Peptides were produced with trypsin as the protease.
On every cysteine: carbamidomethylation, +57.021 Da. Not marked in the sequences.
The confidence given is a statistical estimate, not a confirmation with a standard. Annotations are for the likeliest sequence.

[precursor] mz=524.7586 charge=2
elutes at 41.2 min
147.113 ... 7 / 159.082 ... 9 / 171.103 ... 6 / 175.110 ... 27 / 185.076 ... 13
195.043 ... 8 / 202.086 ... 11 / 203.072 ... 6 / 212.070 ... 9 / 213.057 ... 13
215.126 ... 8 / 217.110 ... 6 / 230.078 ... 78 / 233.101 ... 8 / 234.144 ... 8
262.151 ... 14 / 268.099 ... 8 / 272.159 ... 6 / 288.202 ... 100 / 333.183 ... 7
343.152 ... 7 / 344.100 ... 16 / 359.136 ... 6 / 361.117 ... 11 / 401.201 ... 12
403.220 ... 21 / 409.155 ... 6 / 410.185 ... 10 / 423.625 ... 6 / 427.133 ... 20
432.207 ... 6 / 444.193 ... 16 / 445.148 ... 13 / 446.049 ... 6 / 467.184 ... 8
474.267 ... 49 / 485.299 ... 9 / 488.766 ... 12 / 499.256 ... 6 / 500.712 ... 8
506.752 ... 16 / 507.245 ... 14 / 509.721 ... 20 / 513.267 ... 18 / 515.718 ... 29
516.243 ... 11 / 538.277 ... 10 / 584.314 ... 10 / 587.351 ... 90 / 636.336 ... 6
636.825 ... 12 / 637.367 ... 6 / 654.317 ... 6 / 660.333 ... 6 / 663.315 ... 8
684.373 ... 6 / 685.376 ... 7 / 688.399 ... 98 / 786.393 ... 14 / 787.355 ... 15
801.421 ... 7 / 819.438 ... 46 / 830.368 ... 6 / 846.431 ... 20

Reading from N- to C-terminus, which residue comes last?
Arginine, written R.

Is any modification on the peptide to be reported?
No, none to report.

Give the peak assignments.
y2+ +IR = 288.20; y4+ +AD = 474.27; y5+ +L = 587.35; y6+ +T = 688.40; y7+ +M = 819.44; b2+ +DN = 230.08; b3+ +M = 361.12; y7-H2O+ = 801.42; parent-NH3++ = 516.24; int TLAD = 401.20

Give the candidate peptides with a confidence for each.
DNMTLADIR (prob. 99%)

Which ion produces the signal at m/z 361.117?
What appears at m/z 361.117 is b3+, namely the first 3 residues (DNM), charge 1+.

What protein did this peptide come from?
STEEP1 domain-containing protein (TGME49_269410, S8EY60), residues 62 to 70.

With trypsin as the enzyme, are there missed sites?
No missed cleavages.